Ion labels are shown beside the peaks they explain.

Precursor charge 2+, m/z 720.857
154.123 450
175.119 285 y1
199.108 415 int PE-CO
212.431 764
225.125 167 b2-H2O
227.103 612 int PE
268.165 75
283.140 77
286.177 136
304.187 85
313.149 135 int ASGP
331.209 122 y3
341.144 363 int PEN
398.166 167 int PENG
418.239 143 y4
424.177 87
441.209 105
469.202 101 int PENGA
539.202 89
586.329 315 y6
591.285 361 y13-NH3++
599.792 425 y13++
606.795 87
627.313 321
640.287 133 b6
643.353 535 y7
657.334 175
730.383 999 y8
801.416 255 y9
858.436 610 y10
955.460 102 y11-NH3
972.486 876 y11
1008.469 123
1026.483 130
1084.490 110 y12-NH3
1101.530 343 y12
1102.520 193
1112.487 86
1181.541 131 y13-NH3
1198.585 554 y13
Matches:
* [Acetyl]-SLPENGASGPASGVR	very high
Formula: C59H97N19O23 | Share of listed intensity explained: 73% | Backbone bonds with an ion: 11 of 14 | Protein: UDENN domain-containing protein (CHLRE_14g633500v5, A0A2K3CYX7) | Location: 2-16 | Organism: Chlamydomonas reinhardtii | Measured neutral mass: 1439.699 Da

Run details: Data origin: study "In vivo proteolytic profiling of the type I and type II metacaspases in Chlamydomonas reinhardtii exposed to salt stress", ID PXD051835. This one is from Chlamydomonas reinhardtii. Recorded for this sample: material: cells; extract: N-terminal peptides enriched by strong cation exchange; mix: wild type (light label) and metacaspase mutant (heavy label). Protein digestion was performed with trypsin. Note that the data were acquired on Q Exactive HF with HCD fragmentation.